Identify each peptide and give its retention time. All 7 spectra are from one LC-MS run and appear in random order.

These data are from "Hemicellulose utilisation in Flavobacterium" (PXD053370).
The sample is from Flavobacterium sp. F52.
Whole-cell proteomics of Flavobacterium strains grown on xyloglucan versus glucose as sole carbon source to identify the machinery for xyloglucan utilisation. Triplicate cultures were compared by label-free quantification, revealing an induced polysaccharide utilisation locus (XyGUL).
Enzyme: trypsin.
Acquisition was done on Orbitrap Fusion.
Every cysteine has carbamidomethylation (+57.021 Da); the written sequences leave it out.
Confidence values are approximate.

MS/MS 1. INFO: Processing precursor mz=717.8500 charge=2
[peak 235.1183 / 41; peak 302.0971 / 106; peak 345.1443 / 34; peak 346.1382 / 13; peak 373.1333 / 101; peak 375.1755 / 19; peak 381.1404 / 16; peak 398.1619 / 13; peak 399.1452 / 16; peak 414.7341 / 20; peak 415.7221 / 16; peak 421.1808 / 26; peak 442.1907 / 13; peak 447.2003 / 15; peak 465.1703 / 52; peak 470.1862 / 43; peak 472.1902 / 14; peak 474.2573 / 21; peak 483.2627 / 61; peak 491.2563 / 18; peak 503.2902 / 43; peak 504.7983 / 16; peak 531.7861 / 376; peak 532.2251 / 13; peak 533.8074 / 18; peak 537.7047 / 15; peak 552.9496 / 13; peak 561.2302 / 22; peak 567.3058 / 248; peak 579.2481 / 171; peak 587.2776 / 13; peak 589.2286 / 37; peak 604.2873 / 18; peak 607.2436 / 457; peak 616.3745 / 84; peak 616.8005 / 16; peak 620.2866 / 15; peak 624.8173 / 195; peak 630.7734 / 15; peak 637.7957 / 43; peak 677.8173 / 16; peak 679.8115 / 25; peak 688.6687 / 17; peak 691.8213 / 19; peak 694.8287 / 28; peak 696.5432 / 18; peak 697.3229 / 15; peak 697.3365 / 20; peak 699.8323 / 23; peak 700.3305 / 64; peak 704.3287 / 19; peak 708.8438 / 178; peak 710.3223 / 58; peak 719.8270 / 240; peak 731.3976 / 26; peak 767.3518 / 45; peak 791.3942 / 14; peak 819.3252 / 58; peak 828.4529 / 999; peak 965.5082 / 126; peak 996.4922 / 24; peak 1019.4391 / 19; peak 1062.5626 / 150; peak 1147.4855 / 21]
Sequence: GEDAPHPDLSQIR (0.99)
Explained peaks:
[peak 235.1183 / 41 int. PH; peak 302.0971 / 106 b3; peak 345.1443 / 34 none; peak 346.1382 / 13 none; peak 373.1333 / 101 b4; peak 375.1755 / 19 none; peak 381.1404 / 16 none; peak 398.1619 / 13 none; peak 399.1452 / 16 none; peak 414.7341 / 20 y7²⁺; peak 415.7221 / 16 none; peak 421.1808 / 26 int. DAPH; peak 442.1907 / 13 a5; peak 447.2003 / 15 none; peak 465.1703 / 52 none; peak 470.1862 / 43 b5; peak 472.1902 / 14 none; peak 474.2573 / 21 y8-H2O²⁺; peak 483.2627 / 61 y8²⁺; peak 491.2563 / 18 none; peak 503.2902 / 43 y4; peak 504.7983 / 16 none; peak 531.7861 / 376 y9²⁺; peak 532.2251 / 13 none; peak 533.8074 / 18 none; peak 537.7047 / 15 none; peak 552.9496 / 13 none; peak 561.2302 / 22 none; peak 567.3058 / 248 y10²⁺; peak 579.2481 / 171 a6; peak 587.2776 / 13 none; peak 589.2286 / 37 b6-H2O; peak 604.2873 / 18 none; peak 607.2436 / 457 b6; peak 616.3745 / 84 y5; peak 616.8005 / 16 none; peak 620.2866 / 15 none; peak 624.8173 / 195 y11²⁺; peak 630.7734 / 15 none; peak 637.7957 / 43 none; peak 677.8173 / 16 none; peak 679.8115 / 25 none; peak 688.6687 / 17 none; peak 691.8213 / 19 none; peak 694.8287 / 28 none; peak 696.5432 / 18 none; peak 697.3229 / 15 none; peak 697.3365 / 20 none; peak 699.8323 / 23 none; peak 700.3305 / 64 none; peak 704.3287 / 19 none; peak 708.8438 / 178 prec-H2O²⁺; peak 710.3223 / 58 none; peak 719.8270 / 240 none; peak 731.3976 / 26 y6; peak 767.3518 / 45 none; peak 791.3942 / 14 none; peak 819.3252 / 58 b8; peak 828.4529 / 999 y7; peak 965.5082 / 126 y8; peak 996.4922 / 24 none; peak 1019.4391 / 19 b10; peak 1062.5626 / 150 y9; peak 1147.4855 / 21 b11]
RT (min): 21.7

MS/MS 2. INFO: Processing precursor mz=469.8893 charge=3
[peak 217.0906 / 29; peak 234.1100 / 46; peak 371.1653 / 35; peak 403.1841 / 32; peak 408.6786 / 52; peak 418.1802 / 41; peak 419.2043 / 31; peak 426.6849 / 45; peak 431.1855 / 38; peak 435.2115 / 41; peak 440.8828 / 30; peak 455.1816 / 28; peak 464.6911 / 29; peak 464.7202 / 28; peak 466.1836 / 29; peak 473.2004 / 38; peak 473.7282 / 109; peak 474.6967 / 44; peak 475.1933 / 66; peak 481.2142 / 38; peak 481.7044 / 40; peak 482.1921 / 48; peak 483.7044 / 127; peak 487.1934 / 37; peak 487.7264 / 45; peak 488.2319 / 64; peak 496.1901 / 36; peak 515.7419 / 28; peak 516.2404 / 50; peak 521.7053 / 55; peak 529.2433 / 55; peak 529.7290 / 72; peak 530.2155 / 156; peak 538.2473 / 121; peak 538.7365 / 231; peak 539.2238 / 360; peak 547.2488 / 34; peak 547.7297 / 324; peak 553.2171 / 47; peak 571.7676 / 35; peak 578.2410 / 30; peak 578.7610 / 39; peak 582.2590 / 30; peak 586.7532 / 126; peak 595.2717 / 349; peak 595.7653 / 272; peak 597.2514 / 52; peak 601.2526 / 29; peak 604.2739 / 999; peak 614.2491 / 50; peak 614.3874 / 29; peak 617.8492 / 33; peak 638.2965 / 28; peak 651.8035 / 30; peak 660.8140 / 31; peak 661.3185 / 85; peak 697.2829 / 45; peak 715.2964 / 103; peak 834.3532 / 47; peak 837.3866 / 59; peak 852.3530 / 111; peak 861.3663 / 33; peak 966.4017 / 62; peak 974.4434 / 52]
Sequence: SLLQNHTQDHTN (0.98)
Explained peaks:
[peak 217.0906 / 29 none; peak 234.1100 / 46 y2; peak 371.1653 / 35 y3; peak 403.1841 / 32 y10³⁺; peak 408.6786 / 52 none; peak 418.1802 / 41 none; peak 419.2043 / 31 none; peak 426.6849 / 45 y7²⁺; peak 431.1855 / 38 none; peak 435.2115 / 41 none; peak 440.8828 / 30 none; peak 455.1816 / 28 none; peak 464.6911 / 29 none; peak 464.7202 / 28 none; peak 466.1836 / 29 none; peak 473.2004 / 38 none; peak 473.7282 / 109 none; peak 474.6967 / 44 y8-H2O²⁺; peak 475.1933 / 66 y8-NH3²⁺; peak 481.2142 / 38 int. QNHT; peak 481.7044 / 40 none; peak 482.1921 / 48 none; peak 483.7044 / 127 y8²⁺; peak 487.1934 / 37 none; peak 487.7264 / 45 none; peak 488.2319 / 64 none; peak 496.1901 / 36 none; peak 515.7419 / 28 none; peak 516.2404 / 50 none; peak 521.7053 / 55 none; peak 529.2433 / 55 none; peak 529.7290 / 72 none; peak 530.2155 / 156 none; peak 538.2473 / 121 none; peak 538.7365 / 231 none; peak 539.2238 / 360 y9-NH3²⁺; peak 547.2488 / 34 none; peak 547.7297 / 324 y9²⁺; peak 553.2171 / 47 none; peak 571.7676 / 35 none; peak 578.2410 / 30 none; peak 578.7610 / 39 none; peak 582.2590 / 30 none; peak 586.7532 / 126 none; peak 595.2717 / 349 y10-H2O²⁺; peak 595.7653 / 272 y10-NH3²⁺; peak 597.2514 / 52 none; peak 601.2526 / 29 none; peak 604.2739 / 999 y10²⁺; peak 614.2491 / 50 y5; peak 614.3874 / 29 none; peak 617.8492 / 33 none; peak 638.2965 / 28 b11²⁺; peak 651.8035 / 30 y11-H2O²⁺; peak 660.8140 / 31 y11²⁺; peak 661.3185 / 85 none; peak 697.2829 / 45 y6-H2O; peak 715.2964 / 103 y6; peak 834.3532 / 47 y7-H2O; peak 837.3866 / 59 none; peak 852.3530 / 111 y7; peak 861.3663 / 33 none; peak 966.4017 / 62 y8; peak 974.4434 / 52 none]
RT (min): 13.0

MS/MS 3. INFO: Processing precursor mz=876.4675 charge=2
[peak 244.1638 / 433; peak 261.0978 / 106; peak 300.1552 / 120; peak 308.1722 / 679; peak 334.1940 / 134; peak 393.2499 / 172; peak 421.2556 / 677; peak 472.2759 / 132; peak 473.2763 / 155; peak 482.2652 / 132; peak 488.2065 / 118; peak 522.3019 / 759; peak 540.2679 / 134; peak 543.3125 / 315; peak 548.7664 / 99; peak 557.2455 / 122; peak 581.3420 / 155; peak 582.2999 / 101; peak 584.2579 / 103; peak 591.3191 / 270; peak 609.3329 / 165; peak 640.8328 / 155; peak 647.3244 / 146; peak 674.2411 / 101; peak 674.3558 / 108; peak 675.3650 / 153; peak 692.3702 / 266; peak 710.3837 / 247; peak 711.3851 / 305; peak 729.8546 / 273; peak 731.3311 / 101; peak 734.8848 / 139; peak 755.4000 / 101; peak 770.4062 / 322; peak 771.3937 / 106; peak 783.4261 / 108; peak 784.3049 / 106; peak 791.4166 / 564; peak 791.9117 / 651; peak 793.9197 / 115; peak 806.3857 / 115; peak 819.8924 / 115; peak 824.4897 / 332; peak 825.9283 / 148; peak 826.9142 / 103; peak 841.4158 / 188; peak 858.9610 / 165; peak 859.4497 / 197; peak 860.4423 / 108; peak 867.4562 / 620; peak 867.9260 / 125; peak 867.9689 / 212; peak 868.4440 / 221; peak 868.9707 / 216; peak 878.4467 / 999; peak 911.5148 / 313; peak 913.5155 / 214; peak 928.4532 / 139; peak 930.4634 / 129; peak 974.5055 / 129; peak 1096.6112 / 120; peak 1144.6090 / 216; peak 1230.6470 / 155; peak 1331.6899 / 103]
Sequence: GIHLTSTMSPAIALDPK (0.99)
Explained peaks:
[peak 244.1638 / 433 y2; peak 261.0978 / 106 none; peak 300.1552 / 120 int. ALD; peak 308.1722 / 679 b3; peak 334.1940 / 134 none; peak 393.2499 / 172 none; peak 421.2556 / 677 b4; peak 472.2759 / 132 y4; peak 473.2763 / 155 none; peak 482.2652 / 132 none; peak 488.2065 / 118 none; peak 522.3019 / 759 b5; peak 540.2679 / 134 none; peak 543.3125 / 315 y5; peak 548.7664 / 99 b11²⁺; peak 557.2455 / 122 none; peak 581.3420 / 155 a6; peak 582.2999 / 101 none; peak 584.2579 / 103 none; peak 591.3191 / 270 b6-H2O; peak 609.3329 / 165 b6; peak 640.8328 / 155 b13²⁺; peak 647.3244 / 146 none; peak 674.2411 / 101 none; peak 674.3558 / 108 none; peak 675.3650 / 153 none; peak 692.3702 / 266 b7-H2O; peak 710.3837 / 247 b7; peak 711.3851 / 305 none; peak 729.8546 / 273 none; peak 731.3311 / 101 none; peak 734.8848 / 139 none; peak 755.4000 / 101 none; peak 770.4062 / 322 none; peak 771.3937 / 106 none; peak 783.4261 / 108 none; peak 784.3049 / 106 none; peak 791.4166 / 564 y15²⁺; peak 791.9117 / 651 y15²⁺ M+1; peak 793.9197 / 115 none; peak 806.3857 / 115 none; peak 819.8924 / 115 none; peak 824.4897 / 332 y8; peak 825.9283 / 148 none; peak 826.9142 / 103 none; peak 841.4158 / 188 b8; peak 858.9610 / 165 none; peak 859.4497 / 197 none; peak 860.4423 / 108 none; peak 867.4562 / 620 prec-H2O²⁺; peak 867.9260 / 125 none; peak 867.9689 / 212 prec-NH3²⁺; peak 868.4440 / 221 none; peak 868.9707 / 216 none; peak 878.4467 / 999 none; peak 911.5148 / 313 y9; peak 913.5155 / 214 none; peak 928.4532 / 139 b9; peak 930.4634 / 129 none; peak 974.5055 / 129 none; peak 1096.6112 / 120 none; peak 1144.6090 / 216 none; peak 1230.6470 / 155 y12; peak 1331.6899 / 103 y13]
RT (min): 33.7

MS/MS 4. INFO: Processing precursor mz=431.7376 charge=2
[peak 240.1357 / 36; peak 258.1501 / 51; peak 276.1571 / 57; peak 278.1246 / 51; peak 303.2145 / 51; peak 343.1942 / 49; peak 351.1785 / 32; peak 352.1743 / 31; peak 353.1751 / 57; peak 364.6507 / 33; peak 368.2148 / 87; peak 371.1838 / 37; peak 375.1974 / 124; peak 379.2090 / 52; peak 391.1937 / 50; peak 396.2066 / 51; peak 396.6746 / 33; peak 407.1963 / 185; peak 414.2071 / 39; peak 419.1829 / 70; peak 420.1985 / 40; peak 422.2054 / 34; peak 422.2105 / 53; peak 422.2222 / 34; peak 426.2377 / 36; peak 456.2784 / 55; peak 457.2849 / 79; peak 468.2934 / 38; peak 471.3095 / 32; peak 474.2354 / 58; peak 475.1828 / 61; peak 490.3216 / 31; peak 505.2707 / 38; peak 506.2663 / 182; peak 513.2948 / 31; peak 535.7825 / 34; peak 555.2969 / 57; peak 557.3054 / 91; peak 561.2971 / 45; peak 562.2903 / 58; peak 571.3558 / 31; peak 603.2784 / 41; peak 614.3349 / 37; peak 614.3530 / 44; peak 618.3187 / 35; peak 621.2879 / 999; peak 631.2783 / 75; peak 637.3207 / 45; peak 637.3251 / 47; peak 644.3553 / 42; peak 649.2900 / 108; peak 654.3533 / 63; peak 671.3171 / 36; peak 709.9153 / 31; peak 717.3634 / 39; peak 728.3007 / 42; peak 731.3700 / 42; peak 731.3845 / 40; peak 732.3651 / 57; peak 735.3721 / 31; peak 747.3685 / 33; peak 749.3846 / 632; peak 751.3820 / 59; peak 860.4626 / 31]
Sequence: LKDVMEK (0.99)
Explained peaks:
[peak 240.1357 / 36 none; peak 258.1501 / 51 none; peak 276.1571 / 57 y2; peak 278.1246 / 51 none; peak 303.2145 / 51 none; peak 343.1942 / 49 none; peak 351.1785 / 32 none; peak 352.1743 / 31 none; peak 353.1751 / 57 none; peak 364.6507 / 33 none; peak 368.2148 / 87 none; peak 371.1838 / 37 none; peak 375.1974 / 124 y6²⁺; peak 379.2090 / 52 none; peak 391.1937 / 50 none; peak 396.2066 / 51 none; peak 396.6746 / 33 none; peak 407.1963 / 185 y3; peak 414.2071 / 39 none; peak 419.1829 / 70 none; peak 420.1985 / 40 none; peak 422.2054 / 34 none; peak 422.2105 / 53 none; peak 422.2222 / 34 none; peak 426.2377 / 36 none; peak 456.2784 / 55 b4; peak 457.2849 / 79 none; peak 468.2934 / 38 none; peak 471.3095 / 32 none; peak 474.2354 / 58 int. KDVM; peak 475.1828 / 61 int. DVME; peak 490.3216 / 31 none; peak 505.2707 / 38 none; peak 506.2663 / 182 y4; peak 513.2948 / 31 none; peak 535.7825 / 34 none; peak 555.2969 / 57 none; peak 557.3054 / 91 none; peak 561.2971 / 45 none; peak 562.2903 / 58 none; peak 571.3558 / 31 none; peak 603.2784 / 41 y5-H2O; peak 614.3349 / 37 none; peak 614.3530 / 44 none; peak 618.3187 / 35 none; peak 621.2879 / 999 y5; peak 631.2783 / 75 none; peak 637.3207 / 45 none; peak 637.3251 / 47 none; peak 644.3553 / 42 none; peak 649.2900 / 108 none; peak 654.3533 / 63 none; peak 671.3171 / 36 none; peak 709.9153 / 31 none; peak 717.3634 / 39 none; peak 728.3007 / 42 none; peak 731.3700 / 42 y6-H2O; peak 731.3845 / 40 none; peak 732.3651 / 57 y6-NH3; peak 735.3721 / 31 none; peak 747.3685 / 33 none; peak 749.3846 / 632 y6; peak 751.3820 / 59 none; peak 860.4626 / 31 none]
RT (min): 12.3

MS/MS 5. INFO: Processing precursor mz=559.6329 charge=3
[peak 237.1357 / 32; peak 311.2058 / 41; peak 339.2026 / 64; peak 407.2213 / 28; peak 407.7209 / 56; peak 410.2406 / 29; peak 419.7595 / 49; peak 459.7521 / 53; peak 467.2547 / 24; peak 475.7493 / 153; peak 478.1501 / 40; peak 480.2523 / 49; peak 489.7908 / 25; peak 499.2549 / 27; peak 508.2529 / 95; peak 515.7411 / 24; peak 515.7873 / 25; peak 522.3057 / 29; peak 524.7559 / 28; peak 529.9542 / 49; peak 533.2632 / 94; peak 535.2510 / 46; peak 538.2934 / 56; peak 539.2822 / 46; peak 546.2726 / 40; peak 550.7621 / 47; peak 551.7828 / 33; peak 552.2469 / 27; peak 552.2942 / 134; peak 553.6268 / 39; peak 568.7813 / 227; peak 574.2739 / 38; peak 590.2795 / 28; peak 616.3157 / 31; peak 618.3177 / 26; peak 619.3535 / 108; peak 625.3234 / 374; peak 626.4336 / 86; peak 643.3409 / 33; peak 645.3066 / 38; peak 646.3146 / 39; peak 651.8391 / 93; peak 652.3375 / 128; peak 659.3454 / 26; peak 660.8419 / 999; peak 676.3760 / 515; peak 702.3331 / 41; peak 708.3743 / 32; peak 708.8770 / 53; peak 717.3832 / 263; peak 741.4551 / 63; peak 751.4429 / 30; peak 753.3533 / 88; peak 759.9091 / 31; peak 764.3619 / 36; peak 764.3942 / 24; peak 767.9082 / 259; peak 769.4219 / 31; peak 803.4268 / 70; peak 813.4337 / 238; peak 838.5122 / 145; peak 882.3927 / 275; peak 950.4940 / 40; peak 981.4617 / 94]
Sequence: AATIALADHHGPAYLR (0.99)
Explained peaks:
[peak 237.1357 / 32 none; peak 311.2058 / 41 none; peak 339.2026 / 64 b4-H2O; peak 407.2213 / 28 y7²⁺; peak 407.7209 / 56 none; peak 410.2406 / 29 b5-H2O; peak 419.7595 / 49 none; peak 459.7521 / 53 none; peak 467.2547 / 24 none; peak 475.7493 / 153 y8²⁺; peak 478.1501 / 40 none; peak 480.2523 / 49 none; peak 489.7908 / 25 none; peak 499.2549 / 27 none; peak 508.2529 / 95 none; peak 515.7411 / 24 none; peak 515.7873 / 25 none; peak 522.3057 / 29 y4; peak 524.7559 / 28 none; peak 529.9542 / 49 none; peak 533.2632 / 94 y9²⁺; peak 535.2510 / 46 none; peak 538.2934 / 56 none; peak 539.2822 / 46 none; peak 546.2726 / 40 none; peak 550.7621 / 47 none; peak 551.7828 / 33 none; peak 552.2469 / 27 none; peak 552.2942 / 134 none; peak 553.6268 / 39 prec-H2O³⁺; peak 568.7813 / 227 y10²⁺; peak 574.2739 / 38 none; peak 590.2795 / 28 none; peak 616.3157 / 31 y11-H2O²⁺; peak 618.3177 / 26 none; peak 619.3535 / 108 y5; peak 625.3234 / 374 y11²⁺; peak 626.4336 / 86 none; peak 643.3409 / 33 none; peak 645.3066 / 38 none; peak 646.3146 / 39 none; peak 651.8391 / 93 y12-H2O²⁺; peak 652.3375 / 128 y12-H2O²⁺ M+1; peak 659.3454 / 26 y6-NH3; peak 660.8419 / 999 y12²⁺; peak 676.3760 / 515 y6; peak 702.3331 / 41 none; peak 708.3743 / 32 y13-H2O²⁺; peak 708.8770 / 53 y13-NH3²⁺; peak 717.3832 / 263 y13²⁺; peak 741.4551 / 63 none; peak 751.4429 / 30 none; peak 753.3533 / 88 none; peak 759.9091 / 31 none; peak 764.3619 / 36 none; peak 764.3942 / 24 none; peak 767.9082 / 259 y14²⁺; peak 769.4219 / 31 none; peak 803.4268 / 70 y15²⁺; peak 813.4337 / 238 y7; peak 838.5122 / 145 none; peak 882.3927 / 275 none; peak 950.4940 / 40 y8; peak 981.4617 / 94 none]
RT (min): 23.0

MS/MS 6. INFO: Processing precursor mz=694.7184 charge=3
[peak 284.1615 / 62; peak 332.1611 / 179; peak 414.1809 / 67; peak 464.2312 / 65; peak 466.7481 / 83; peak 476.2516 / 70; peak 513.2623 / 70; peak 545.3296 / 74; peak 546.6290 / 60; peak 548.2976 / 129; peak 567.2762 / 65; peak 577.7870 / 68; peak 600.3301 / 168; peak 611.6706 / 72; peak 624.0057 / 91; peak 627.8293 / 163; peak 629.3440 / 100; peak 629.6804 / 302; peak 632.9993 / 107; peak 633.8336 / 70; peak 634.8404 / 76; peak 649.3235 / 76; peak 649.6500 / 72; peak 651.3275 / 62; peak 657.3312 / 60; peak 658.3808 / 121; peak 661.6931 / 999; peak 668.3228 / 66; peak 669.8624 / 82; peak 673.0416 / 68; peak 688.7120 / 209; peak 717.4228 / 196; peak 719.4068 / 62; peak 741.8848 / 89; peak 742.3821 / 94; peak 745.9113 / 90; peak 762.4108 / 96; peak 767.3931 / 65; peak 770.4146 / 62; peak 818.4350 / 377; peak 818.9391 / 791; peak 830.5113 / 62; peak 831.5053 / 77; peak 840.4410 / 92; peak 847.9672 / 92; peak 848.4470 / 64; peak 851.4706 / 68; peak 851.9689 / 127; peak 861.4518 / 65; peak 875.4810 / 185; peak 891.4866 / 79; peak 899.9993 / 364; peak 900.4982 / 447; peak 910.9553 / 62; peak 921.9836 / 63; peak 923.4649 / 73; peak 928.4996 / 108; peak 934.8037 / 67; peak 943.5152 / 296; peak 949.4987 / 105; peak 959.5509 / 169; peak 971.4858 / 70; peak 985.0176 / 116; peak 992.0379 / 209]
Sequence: VPSPGESIKEVEIATWLVK (0.99)
Explained peaks:
[peak 284.1615 / 62 b3; peak 332.1611 / 179 none; peak 414.1809 / 67 none; peak 464.2312 / 65 none; peak 466.7481 / 83 none; peak 476.2516 / 70 none; peak 513.2623 / 70 none; peak 545.3296 / 74 none; peak 546.6290 / 60 none; peak 548.2976 / 129 none; peak 567.2762 / 65 b6; peak 577.7870 / 68 none; peak 600.3301 / 168 none; peak 611.6706 / 72 none; peak 624.0057 / 91 none; peak 627.8293 / 163 none; peak 629.3440 / 100 y17³⁺; peak 629.6804 / 302 none; peak 632.9993 / 107 none; peak 633.8336 / 70 none; peak 634.8404 / 76 none; peak 649.3235 / 76 none; peak 649.6500 / 72 none; peak 651.3275 / 62 none; peak 657.3312 / 60 none; peak 658.3808 / 121 y11²⁺; peak 661.6931 / 999 y18³⁺; peak 668.3228 / 66 none; peak 669.8624 / 82 none; peak 673.0416 / 68 none; peak 688.7120 / 209 prec-H2O³⁺; peak 717.4228 / 196 y6; peak 719.4068 / 62 none; peak 741.8848 / 89 none; peak 742.3821 / 94 none; peak 745.9113 / 90 none; peak 762.4108 / 96 none; peak 767.3931 / 65 b8; peak 770.4146 / 62 none; peak 818.4350 / 377 none; peak 818.9391 / 791 none; peak 830.5113 / 62 y7; peak 831.5053 / 77 none; peak 840.4410 / 92 none; peak 847.9672 / 92 none; peak 848.4470 / 64 none; peak 851.4706 / 68 y15²⁺; peak 851.9689 / 127 y15²⁺ M+1; peak 861.4518 / 65 none; peak 875.4810 / 185 none; peak 891.4866 / 79 y16-NH3²⁺; peak 899.9993 / 364 y16²⁺; peak 900.4982 / 447 y16²⁺ M+1; peak 910.9553 / 62 none; peak 921.9836 / 63 none; peak 923.4649 / 73 none; peak 928.4996 / 108 none; peak 934.8037 / 67 none; peak 943.5152 / 296 y17²⁺; peak 949.4987 / 105 none; peak 959.5509 / 169 y8; peak 971.4858 / 70 none; peak 985.0176 / 116 none; peak 992.0379 / 209 y18²⁺]
RT (min): 41.7

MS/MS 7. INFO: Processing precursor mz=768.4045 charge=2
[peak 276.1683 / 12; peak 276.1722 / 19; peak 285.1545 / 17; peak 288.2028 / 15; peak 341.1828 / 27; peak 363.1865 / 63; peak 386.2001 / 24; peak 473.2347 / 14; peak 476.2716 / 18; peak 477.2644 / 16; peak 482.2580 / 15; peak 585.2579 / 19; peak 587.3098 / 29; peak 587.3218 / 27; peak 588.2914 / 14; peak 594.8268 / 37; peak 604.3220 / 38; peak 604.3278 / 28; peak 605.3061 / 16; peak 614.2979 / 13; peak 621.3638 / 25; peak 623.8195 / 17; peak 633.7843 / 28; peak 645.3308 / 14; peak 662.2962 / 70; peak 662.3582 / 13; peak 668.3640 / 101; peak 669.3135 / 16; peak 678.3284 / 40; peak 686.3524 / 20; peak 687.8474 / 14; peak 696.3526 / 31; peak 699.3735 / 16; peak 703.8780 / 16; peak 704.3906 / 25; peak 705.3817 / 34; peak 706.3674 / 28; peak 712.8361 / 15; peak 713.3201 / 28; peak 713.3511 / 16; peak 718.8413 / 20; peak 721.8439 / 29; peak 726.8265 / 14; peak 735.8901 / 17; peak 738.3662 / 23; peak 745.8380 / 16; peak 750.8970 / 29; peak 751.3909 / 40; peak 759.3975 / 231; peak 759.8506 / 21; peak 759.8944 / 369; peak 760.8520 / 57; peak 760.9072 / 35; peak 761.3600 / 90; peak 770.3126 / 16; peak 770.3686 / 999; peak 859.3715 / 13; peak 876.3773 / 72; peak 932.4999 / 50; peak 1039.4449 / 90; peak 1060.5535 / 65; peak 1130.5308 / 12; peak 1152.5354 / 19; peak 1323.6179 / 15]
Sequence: EAFKQNLTQISEK (0.99)
Explained peaks:
[peak 276.1683 / 12 none; peak 276.1722 / 19 none; peak 285.1545 / 17 none; peak 288.2028 / 15 none; peak 341.1828 / 27 none; peak 363.1865 / 63 y3; peak 386.2001 / 24 none; peak 473.2347 / 14 none; peak 476.2716 / 18 y4; peak 477.2644 / 16 none; peak 482.2580 / 15 none; peak 585.2579 / 19 none; peak 587.3098 / 29 y5-NH3; peak 587.3218 / 27 b10²⁺; peak 588.2914 / 14 none; peak 594.8268 / 37 y10²⁺; peak 604.3220 / 38 none; peak 604.3278 / 28 y5; peak 605.3061 / 16 none; peak 614.2979 / 13 none; peak 621.3638 / 25 none; peak 623.8195 / 17 none; peak 633.7843 / 28 none; peak 645.3308 / 14 none; peak 662.2962 / 70 none; peak 662.3582 / 13 none; peak 668.3640 / 101 y11²⁺; peak 669.3135 / 16 none; peak 678.3284 / 40 none; peak 686.3524 / 20 b12-H2O²⁺; peak 687.8474 / 14 none; peak 696.3526 / 31 none; peak 699.3735 / 16 none; peak 703.8780 / 16 y12²⁺; peak 704.3906 / 25 none; peak 705.3817 / 34 y6; peak 706.3674 / 28 none; peak 712.8361 / 15 none; peak 713.3201 / 28 none; peak 713.3511 / 16 none; peak 718.8413 / 20 none; peak 721.8439 / 29 none; peak 726.8265 / 14 none; peak 735.8901 / 17 none; peak 738.3662 / 23 none; peak 745.8380 / 16 none; peak 750.8970 / 29 none; peak 751.3909 / 40 none; peak 759.3975 / 231 prec-H2O²⁺; peak 759.8506 / 21 none; peak 759.8944 / 369 prec-NH3²⁺; peak 760.8520 / 57 none; peak 760.9072 / 35 none; peak 761.3600 / 90 none; peak 770.3126 / 16 none; peak 770.3686 / 999 none; peak 859.3715 / 13 none; peak 876.3773 / 72 none; peak 932.4999 / 50 b8; peak 1039.4449 / 90 none; peak 1060.5535 / 65 b9; peak 1130.5308 / 12 none; peak 1152.5354 / 19 none; peak 1323.6179 / 15 none]
RT (min): 20.8